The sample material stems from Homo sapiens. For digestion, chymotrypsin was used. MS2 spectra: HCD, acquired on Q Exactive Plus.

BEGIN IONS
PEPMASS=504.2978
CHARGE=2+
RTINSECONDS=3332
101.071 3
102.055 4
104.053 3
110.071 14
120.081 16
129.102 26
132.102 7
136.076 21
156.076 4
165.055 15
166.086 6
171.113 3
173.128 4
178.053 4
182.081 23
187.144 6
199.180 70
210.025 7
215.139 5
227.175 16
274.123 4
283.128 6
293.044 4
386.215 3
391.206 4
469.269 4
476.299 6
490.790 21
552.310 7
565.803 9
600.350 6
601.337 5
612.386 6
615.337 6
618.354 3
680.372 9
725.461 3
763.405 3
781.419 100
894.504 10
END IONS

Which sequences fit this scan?
LITQRITY, 0.99

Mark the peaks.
{"imm. Q": 101.071, "imm. Y": 136.076, "y1": 182.081, "int IT-CO": 187.144, "a2": 199.180, "int IT": 215.139, "b2": 227.175, "y2": 283.128, "int TQR": 386.215, "y4": 552.310, "b5": 612.386, "y5": 680.372, "b6": 725.461, "y6-H2O": 763.405, "y6": 781.419, "y7": 894.504}